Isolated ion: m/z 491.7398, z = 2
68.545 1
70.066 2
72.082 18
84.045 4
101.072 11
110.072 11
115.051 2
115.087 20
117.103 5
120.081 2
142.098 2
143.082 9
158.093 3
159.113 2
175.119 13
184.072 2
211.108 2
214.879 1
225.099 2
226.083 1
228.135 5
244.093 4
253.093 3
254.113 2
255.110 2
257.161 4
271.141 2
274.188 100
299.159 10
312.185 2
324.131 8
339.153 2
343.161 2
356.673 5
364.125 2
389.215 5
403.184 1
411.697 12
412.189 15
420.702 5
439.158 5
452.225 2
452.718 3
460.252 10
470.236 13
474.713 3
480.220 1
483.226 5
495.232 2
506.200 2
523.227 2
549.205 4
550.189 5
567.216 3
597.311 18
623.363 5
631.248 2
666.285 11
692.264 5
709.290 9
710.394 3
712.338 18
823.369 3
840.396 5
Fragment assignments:
y1 +R: 175.119
y2 +V: 274.188
y3 +D: 389.215
y4 +A: 460.252
y5 +H: 597.311
y5^2+: 299.159
y6 +D: 712.338
y6^2+: 356.673
y7 +Q: 840.396
y7^2+: 420.702
b1 +(+43.01)-V: 143.082
b2 +Q: 271.141
b4 +DH: 523.227
b6 +AD: 709.290
y1-17: 158.093
y2-17: 257.161
y7-17: 823.369
y7-18^2+: 411.697
y7-17^2+: 412.189
b2-17: 254.113
b4-17: 506.200
b6-17: 692.264
a1: 115.087
a4: 495.232
precursor-17^2+: 483.226
internal DH-28: 225.099
internal QD: 244.093
internal DH: 253.093
internal DHA: 324.131
internal DHAD: 439.158
Imm-V: 72.082
Imm-Q-17: 84.045
Imm-Q: 101.072
Imm-H: 110.072
Suggested sequence: (+43.01)-VQDHADVR (85%)
Mods: carbamylation on the N-terminus | Chemical formula: C39H63N15O15 | Theoretical neutral mass: 981.4628 Da | Error: +2.3 ppm | Explained intensity: 79% | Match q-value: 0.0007 | Protein: Glucose-1-phosphate adenylyltransferase (glgC, A0A0S4KXV4) | Protein positions: 338-345 | Precursor neutral mass: 981.465 Da | Order taken from the database: none

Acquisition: Sample origin: Candidatus Nitrospira inopinata. Proteins were subjected to digestion with trypsin. Acquisition details: instrument Q Exactive HF, fragmentation HCD.